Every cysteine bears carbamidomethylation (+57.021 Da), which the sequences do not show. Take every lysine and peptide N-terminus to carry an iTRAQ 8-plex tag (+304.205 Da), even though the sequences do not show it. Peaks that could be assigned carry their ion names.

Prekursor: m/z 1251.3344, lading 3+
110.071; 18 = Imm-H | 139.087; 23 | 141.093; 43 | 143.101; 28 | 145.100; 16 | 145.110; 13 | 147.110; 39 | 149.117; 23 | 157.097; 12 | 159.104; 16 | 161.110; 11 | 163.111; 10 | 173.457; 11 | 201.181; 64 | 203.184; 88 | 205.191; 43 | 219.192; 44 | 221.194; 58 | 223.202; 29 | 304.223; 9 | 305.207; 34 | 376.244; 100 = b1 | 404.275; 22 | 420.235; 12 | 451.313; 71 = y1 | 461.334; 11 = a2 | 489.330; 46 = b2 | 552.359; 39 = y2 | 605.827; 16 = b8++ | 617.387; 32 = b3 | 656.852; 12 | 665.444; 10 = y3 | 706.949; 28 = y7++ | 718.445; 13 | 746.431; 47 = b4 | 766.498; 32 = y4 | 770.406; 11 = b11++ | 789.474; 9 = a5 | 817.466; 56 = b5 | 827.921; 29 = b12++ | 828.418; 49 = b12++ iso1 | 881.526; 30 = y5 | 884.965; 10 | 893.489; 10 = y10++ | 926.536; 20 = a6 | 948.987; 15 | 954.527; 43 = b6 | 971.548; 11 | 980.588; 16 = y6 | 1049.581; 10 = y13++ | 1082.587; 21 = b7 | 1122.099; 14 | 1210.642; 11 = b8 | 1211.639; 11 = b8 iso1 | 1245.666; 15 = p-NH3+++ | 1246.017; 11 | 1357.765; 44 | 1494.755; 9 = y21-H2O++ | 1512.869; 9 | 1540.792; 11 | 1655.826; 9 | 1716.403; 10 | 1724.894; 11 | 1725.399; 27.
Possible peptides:
1. ALQEAHQQTLDDLQAEEDKVN(deam)TLTK [98%]
PTMs: deamidation on N21 | Chemical formula: C140[13C]21H267N42[15N]3O56 | Bonds covered: 18 of 24 | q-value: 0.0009 | Neutral mass: 3750.981 Da

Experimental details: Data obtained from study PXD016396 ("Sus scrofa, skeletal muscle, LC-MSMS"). In terms of species, the sample is from Sus scrofa domesticus. Sample details: run type: fraction series; strain: Duroc x Landrace x Large White crossbred; material: longissimus dorsi skeletal muscle; multiplexed diets: control (1.31% lysine), lysine deficiency (0.83% lysine), lysine rescue, pooled reference; fraction: 8. Proteolysis: trypsin. The mass spectrometer used was Orbitrap Fusion, with HCD as the fragmentation method.